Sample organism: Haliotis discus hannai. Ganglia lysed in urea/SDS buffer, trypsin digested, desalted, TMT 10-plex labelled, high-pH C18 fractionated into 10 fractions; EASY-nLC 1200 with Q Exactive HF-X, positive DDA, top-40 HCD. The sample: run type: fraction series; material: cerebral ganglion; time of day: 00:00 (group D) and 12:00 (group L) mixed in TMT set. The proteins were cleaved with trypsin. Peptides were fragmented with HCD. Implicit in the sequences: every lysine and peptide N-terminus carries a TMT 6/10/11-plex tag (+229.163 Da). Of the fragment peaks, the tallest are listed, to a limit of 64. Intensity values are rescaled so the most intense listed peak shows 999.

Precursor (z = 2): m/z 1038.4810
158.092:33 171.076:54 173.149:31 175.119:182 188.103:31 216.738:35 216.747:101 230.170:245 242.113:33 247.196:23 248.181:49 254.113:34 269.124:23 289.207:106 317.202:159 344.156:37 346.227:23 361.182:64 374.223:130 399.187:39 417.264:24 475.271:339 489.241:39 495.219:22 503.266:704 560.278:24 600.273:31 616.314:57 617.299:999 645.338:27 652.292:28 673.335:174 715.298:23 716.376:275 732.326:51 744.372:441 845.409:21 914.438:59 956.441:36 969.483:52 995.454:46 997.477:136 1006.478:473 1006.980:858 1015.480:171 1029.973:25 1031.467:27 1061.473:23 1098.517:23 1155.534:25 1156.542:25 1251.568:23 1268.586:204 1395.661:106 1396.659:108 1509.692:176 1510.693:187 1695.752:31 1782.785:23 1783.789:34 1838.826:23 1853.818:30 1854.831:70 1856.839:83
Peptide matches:
- SGEP[+15.9949]GAP[+15.9949]GM[+15.9949]P[+15.9949]GLDGAQGER (0.75)
- something unlisted (0.25)
Neutral mass: 2074.947 Da
Peak assignments:
- 158.092: y1-NH3+
- 171.076: int(P[+15.9949]G)
- 175.119: y1+
- 230.170: intact tag
- 242.113: int(P[+15.9949]GA)
- 289.207: a1+
- 317.202: b1+
- 344.156: y3-NH3+
- 346.227: a2+
- 361.182: y3+
- 374.223: b2+
- 399.187: int(P[+15.9949]GLD)
- 475.271: a3+
- 489.241: y4+
- 503.266: b3+
- 560.278: y5+
- 600.273: y6-NH3+
- 616.314: b4+
- 617.299: y6+
- 645.338: a5+
- 673.335: b5+
- 715.298: y7-NH3+
- 716.376: a6+
- 732.326: y7+
- 744.372: b6+
- 845.409: y8+
- 914.438: b8+
- 997.477: y10-H2O+
- 1006.478: precursor-CH4SO++
- 1006.980: precursor-CH4SO++ 13C
- 1015.480: y10+
- 1029.973: precursor-NH3++
- 1061.473: b9+
- 1098.517: y11-CH4SO+
- 1155.534: y12-CH4SO+
- 1156.542: y12-CH4SO+ 13C
- 1268.586: y13-CH4SO+
- 1395.661: b13-CH4SO+
- 1396.659: b13-CH4SO+ 13C
- 1509.692: y16-CH4SO+
- 1510.693: y16-CH4SO+ 13C
- 1695.752: y18-CH4SO+